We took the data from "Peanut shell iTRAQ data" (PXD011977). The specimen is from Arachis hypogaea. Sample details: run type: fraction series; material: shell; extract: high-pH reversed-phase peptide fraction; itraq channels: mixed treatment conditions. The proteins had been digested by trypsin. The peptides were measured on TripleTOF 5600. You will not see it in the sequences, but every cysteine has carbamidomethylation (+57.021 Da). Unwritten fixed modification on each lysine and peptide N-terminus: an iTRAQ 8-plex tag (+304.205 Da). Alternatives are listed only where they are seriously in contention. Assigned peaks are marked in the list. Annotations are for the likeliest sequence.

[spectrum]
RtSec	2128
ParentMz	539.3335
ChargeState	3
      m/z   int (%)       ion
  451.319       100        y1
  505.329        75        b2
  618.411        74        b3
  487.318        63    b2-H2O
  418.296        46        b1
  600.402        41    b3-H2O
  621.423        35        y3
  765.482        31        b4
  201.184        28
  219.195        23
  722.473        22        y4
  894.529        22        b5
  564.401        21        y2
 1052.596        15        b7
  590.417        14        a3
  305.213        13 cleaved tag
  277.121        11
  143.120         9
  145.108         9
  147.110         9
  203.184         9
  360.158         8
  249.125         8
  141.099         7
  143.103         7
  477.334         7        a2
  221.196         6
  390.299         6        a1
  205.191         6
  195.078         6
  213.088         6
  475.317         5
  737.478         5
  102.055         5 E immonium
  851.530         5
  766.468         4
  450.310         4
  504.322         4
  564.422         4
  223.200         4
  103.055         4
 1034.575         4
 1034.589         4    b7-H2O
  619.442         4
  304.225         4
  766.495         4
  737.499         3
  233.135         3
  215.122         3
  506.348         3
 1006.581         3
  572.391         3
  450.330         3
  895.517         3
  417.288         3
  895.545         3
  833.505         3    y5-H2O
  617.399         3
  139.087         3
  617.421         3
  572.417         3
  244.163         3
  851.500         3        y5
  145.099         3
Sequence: LSIFETGIK
Reliability: 99%
Elemental formula: C61[13C]14H126N16[15N]2O20 | Intensity explained: 70% | Precursor neutral mass: 1614.979 Da | Stretches of unproven order: none